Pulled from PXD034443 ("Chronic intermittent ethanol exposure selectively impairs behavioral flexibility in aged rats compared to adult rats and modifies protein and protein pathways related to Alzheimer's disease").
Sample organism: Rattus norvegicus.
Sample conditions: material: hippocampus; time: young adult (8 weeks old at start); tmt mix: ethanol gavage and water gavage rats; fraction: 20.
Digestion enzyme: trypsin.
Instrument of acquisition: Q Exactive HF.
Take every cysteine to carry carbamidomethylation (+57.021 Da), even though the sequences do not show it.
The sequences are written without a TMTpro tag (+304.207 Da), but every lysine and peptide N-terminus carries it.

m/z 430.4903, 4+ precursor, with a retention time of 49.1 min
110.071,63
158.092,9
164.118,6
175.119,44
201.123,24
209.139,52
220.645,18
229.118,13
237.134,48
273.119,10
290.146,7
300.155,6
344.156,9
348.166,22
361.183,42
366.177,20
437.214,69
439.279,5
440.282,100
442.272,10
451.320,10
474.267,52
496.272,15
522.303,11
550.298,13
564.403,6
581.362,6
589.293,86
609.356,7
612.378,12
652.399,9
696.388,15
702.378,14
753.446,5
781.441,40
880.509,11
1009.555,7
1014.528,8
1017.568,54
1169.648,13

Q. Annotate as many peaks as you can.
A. imm. H (110.071); y1-NH3 (158.092); y1 (175.119); int. VE-CO (201.123); int. VE (229.118); y2-NH3 (273.119); y2 (290.146); int. VEA (300.155); y3-NH3 (344.156); y3 (361.183); b1 (442.272); y4 (474.267); y5 (589.293); y6 (702.378); b6 (1017.568)

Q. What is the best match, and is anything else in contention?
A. HVEAIYIDIADR, probability 99%

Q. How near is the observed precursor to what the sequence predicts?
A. Calc. m/z 430.4904, error -0.2 ppm.

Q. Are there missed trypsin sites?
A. None present.

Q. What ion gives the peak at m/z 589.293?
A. The signal at m/z 589.293 is annotated y5: the last 5 residues (DIADR), charge 1+.